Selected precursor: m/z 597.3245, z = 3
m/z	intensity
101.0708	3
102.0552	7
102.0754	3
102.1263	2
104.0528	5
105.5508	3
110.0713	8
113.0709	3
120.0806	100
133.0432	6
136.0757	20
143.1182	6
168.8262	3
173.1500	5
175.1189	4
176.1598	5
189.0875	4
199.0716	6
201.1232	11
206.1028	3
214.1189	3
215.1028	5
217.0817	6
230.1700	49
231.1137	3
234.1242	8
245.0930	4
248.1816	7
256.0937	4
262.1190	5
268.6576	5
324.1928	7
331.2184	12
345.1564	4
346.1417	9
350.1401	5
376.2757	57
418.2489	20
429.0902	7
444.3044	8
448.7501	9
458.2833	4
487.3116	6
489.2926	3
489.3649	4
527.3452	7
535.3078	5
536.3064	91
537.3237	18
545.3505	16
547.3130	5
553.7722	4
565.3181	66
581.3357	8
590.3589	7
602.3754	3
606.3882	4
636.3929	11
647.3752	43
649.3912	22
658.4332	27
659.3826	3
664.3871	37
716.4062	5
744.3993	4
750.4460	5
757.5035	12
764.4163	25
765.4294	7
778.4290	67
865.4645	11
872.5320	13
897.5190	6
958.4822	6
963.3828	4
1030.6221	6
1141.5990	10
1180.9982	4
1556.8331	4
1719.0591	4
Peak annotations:
376.2757 y1 +K[TMT6plex]
536.3064 y2 +C[Carbamidomethyl]
268.6576 y2^2
649.3912 y3 +I
764.4163 y4 +D
865.4645 y5 +T
331.2184 b1 +[TMT6plex]-T
418.2489 b2 +S
565.3181 b3 +F
664.3871 b4 +V
778.4290 b5 +N
547.3130 b3-H2O
537.3237 a3
636.3929 a4
189.0875 int. TD-CO
199.0716 int. TD-H2O
214.1189 int. VN
217.0817 int. TD
234.1242 int. NF-CO
262.1190 int. NF
120.0806 imm(F)
133.0432 imm(C(cam))
230.1700 intact tag
Proposed peptides:
  [TMT6plex]-TSFVNFTDIC[Carbamidomethyl]K[TMT6plex] [99%]
Monoisotopic mass: 1788.9486 Da; Precursor error: +1.7 ppm; Explained intensity: 62%; Bonds covered: 10 of 10; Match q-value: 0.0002; Species: Rattus norvegicus; Stretches of unproven order: none

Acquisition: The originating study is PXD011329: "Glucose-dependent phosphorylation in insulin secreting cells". The analysed material came from Rattus norvegicus. Sample details: strain: INS-1E; material: cell lysate; medium: Krebs-Ringer bicarbonate HEPES buffer; multiplexed conditions: high glucose 16.7 mM and low glucose 2.5 mM at 5, 30 and 60 min. Protease for the digest: trypsin. Which instrument? LTQ Orbitrap Elite.